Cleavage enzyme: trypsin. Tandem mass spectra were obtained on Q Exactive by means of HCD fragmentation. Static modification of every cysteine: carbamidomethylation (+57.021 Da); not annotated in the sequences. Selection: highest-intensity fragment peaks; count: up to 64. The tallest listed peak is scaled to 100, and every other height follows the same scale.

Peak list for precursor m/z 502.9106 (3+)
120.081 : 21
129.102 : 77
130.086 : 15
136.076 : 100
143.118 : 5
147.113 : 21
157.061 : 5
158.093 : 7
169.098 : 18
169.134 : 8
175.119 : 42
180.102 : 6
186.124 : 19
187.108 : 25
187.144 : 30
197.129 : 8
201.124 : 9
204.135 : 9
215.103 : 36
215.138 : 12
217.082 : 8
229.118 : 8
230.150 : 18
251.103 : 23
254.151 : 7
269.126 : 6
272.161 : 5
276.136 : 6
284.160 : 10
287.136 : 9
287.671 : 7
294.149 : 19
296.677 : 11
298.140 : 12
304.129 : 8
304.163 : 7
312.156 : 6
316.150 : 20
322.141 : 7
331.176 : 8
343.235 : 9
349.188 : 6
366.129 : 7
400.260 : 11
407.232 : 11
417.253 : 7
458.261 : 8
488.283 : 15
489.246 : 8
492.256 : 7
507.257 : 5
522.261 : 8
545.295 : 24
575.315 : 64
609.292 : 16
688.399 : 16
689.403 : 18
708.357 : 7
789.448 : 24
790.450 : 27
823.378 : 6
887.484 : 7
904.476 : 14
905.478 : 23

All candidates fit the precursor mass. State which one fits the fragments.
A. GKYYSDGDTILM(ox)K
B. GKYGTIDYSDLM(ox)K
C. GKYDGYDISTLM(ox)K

B
How many b and y ions does each candidate match? 5 for A, 8 for B and 6 for C.

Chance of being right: 99%
Ion assignments:
m/z 129.102: y(1)-H2O
m/z 130.086: y(1)-NH3
m/z 136.076: imm Y
m/z 147.113: y(1)
m/z 169.098: b(2)-NH3
m/z 186.124: b(2)
m/z 230.150: y(2)-CH4SO
m/z 254.151: internal GTI-H2O
m/z 272.161: internal GTI
m/z 276.136: y(2)-H2O
m/z 294.149: y(2)
m/z 304.129: internal YGT-H2O
m/z 322.141: internal YGT
m/z 331.176: b(3)-H2O
m/z 343.235: y(3)-CH4SO
m/z 349.188: b(3)
m/z 366.129: internal DYS
m/z 407.232: y(3)
m/z 458.261: y(4)-CH4SO
m/z 489.246: b(5)-H2O
m/z 507.257: b(5)
m/z 522.261: y(4)
m/z 545.295: y(5)-CH4SO
m/z 609.292: y(5)
m/z 708.357: y(6)-CH4SO
Likely co-fragmented peptide: VDTLSAIER, charge 2, m/z 502.28; its peaks: y(1) 175.119, b(2) 215.103, y(2) 304.163, b(3) 316.150, y(4) 488.283, y(5) 575.315, y(6) 688.399, y(7) 789.448, y(8) 904.476